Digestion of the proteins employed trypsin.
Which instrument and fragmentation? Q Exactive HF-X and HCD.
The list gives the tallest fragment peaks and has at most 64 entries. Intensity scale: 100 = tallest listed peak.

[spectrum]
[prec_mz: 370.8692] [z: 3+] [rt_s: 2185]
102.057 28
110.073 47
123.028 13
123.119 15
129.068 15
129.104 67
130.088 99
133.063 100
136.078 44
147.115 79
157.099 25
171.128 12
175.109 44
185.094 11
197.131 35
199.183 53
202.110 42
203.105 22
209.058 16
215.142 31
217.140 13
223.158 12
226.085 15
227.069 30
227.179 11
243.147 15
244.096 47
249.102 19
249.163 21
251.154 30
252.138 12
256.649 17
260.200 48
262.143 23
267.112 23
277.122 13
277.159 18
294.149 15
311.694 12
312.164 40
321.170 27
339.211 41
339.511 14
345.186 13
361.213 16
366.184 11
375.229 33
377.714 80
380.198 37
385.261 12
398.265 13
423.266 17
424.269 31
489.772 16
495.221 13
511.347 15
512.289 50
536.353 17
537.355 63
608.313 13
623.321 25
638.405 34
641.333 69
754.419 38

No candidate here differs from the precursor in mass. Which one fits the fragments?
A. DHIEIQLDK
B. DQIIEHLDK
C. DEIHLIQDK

Pick B, DQIIEHLDK.

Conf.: almost certain
Fragment annotation: 102.057 [imm E] | 110.073 [imm H] | 129.104 [y1-H2O] | 130.088 [y1-NH3] | 147.115 [y1] | 226.085 [b2-H2O] | 227.069 [b2-NH3] | 244.096 [b2] | 256.649 [y4^2] | 262.143 [y2] | 312.164 [y5-H2O^2] | 321.170 [y5^2] | 366.184 [int. HLD] | 375.229 [y3] | 377.714 [y6^2] | 380.198 [int. IEH] | 489.772 [y8-NH3^2] | 512.289 [y4] | 623.321 [y5-H2O] | 641.333 [y5] | 754.419 [y6]